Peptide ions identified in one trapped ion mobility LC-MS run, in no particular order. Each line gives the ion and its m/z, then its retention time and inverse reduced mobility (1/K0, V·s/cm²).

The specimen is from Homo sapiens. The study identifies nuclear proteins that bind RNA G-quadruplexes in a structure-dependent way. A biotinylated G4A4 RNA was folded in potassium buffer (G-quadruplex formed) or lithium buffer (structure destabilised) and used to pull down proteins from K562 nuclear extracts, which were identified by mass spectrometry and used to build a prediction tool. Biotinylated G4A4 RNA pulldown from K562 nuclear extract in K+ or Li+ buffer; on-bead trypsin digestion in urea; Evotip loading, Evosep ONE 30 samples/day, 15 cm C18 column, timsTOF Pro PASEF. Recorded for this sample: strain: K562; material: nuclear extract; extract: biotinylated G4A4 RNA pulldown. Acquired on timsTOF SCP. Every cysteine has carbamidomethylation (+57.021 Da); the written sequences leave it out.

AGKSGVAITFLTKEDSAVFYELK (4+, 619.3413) RT 34.6 min; 1/K0 = 0.910
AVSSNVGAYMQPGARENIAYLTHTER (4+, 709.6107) RT 26.6 min; 1/K0 = 0.951
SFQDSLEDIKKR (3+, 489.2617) RT 19.2 min; 1/K0 = 0.763
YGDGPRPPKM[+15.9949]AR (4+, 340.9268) RT 7.8 min; 1/K0 = 0.696
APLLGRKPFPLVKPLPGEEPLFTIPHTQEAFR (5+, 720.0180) RT 32.7 min; 1/K0 = 1.034
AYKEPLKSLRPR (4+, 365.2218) RT 12.2 min; 1/K0 = 0.702
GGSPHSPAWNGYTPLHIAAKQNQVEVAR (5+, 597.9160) RT 22.3 min; 1/K0 = 0.938
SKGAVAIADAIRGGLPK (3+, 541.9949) RT 26.1 min; 1/K0 = 0.868
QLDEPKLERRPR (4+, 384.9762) RT 10.8 min; 1/K0 = 0.749
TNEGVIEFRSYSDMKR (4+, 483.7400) RT 21.0 min; 1/K0 = 0.770
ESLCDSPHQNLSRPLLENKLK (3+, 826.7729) RT 18.7 min; 1/K0 = 1.001
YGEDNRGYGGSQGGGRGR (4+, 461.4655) RT 7.9 min; 1/K0 = 0.775
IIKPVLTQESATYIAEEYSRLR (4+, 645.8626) RT 33.4 min; 1/K0 = 0.939
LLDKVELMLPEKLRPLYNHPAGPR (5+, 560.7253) RT 30.4 min; 1/K0 = 0.847
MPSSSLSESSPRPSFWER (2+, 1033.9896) RT 25.0 min; 1/K0 = 1.238
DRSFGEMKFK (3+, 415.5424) RT 17.7 min; 1/K0 = 0.736
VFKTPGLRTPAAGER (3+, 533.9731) RT 15.7 min; 1/K0 = 0.853
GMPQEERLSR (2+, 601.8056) RT 12.4 min; 1/K0 = 0.906
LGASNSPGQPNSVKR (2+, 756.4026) RT 8.9 min; 1/K0 = 0.988
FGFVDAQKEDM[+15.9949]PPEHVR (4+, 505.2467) RT 18.9 min; 1/K0 = 0.834
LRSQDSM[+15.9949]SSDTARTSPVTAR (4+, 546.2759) RT 9.2 min; 1/K0 = 0.855
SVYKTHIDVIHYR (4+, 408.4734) RT 16.7 min; 1/K0 = 0.731
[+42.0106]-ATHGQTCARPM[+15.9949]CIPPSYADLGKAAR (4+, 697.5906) RT 19.1 min; 1/K0 = 0.957
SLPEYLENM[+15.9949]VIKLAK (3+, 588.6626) RT 37.6 min; 1/K0 = 0.824
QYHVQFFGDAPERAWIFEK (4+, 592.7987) RT 33.5 min; 1/K0 = 0.888
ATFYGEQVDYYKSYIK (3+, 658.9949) RT 29.9 min; 1/K0 = 0.927
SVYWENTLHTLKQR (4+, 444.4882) RT 23.6 min; 1/K0 = 0.751
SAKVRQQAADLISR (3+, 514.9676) RT 13.7 min; 1/K0 = 0.795
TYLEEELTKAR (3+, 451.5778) RT 22.6 min; 1/K0 = 0.786
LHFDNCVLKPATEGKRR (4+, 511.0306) RT 15.0 min; 1/K0 = 0.856
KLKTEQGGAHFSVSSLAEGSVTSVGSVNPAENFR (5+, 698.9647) RT 28.5 min; 1/K0 = 1.048
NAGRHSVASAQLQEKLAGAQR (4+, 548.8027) RT 13.9 min; 1/K0 = 0.869
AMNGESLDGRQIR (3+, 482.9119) RT 14.9 min; 1/K0 = 0.797
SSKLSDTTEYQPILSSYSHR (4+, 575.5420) RT 22.7 min; 1/K0 = 0.855
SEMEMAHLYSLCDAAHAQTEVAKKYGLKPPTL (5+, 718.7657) RT 32.7 min; 1/K0 = 0.990
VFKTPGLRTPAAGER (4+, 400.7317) RT 15.7 min; 1/K0 = 0.779
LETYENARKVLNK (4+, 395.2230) RT 15.9 min; 1/K0 = 0.704
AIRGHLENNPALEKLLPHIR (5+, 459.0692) RT 25.5 min; 1/K0 = 0.812
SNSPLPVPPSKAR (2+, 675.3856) RT 14.2 min; 1/K0 = 0.958
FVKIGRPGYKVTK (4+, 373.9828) RT 13.2 min; 1/K0 = 0.719
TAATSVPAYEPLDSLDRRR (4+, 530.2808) RT 22.6 min; 1/K0 = 0.799
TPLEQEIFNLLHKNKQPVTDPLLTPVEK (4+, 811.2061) RT 39.2 min; 1/K0 = 1.001
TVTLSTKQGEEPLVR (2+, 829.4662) RT 17.9 min; 1/K0 = 1.082
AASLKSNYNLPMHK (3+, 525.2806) RT 15.9 min; 1/K0 = 0.812
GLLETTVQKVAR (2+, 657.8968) RT 23.3 min; 1/K0 = 0.991
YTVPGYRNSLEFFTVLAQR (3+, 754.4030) RT 41.0 min; 1/K0 = 0.978
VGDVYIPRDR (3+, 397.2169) RT 16.2 min; 1/K0 = 0.736
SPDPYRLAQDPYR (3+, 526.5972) RT 20.8 min; 1/K0 = 0.792
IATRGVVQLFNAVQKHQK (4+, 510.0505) RT 24.1 min; 1/K0 = 0.754
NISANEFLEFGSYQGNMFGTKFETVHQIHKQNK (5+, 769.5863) RT 32.7 min; 1/K0 = 0.981
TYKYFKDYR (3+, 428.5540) RT 15.3 min; 1/K0 = 0.751
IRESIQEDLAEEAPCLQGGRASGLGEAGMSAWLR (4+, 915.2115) RT 35.5 min; 1/K0 = 1.117
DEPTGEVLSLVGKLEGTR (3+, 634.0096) RT 41.3 min; 1/K0 = 0.816
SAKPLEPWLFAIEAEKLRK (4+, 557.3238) RT 32.7 min; 1/K0 = 0.822
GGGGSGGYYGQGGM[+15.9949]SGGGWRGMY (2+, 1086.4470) RT 25.8 min; 1/K0 = 1.140
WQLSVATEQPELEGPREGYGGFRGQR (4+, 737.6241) RT 27.8 min; 1/K0 = 0.966
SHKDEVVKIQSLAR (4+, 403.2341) RT 14.5 min; 1/K0 = 0.768
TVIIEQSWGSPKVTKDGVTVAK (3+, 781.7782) RT 23.5 min; 1/K0 = 0.974
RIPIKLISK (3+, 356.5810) RT 16.2 min; 1/K0 = 0.674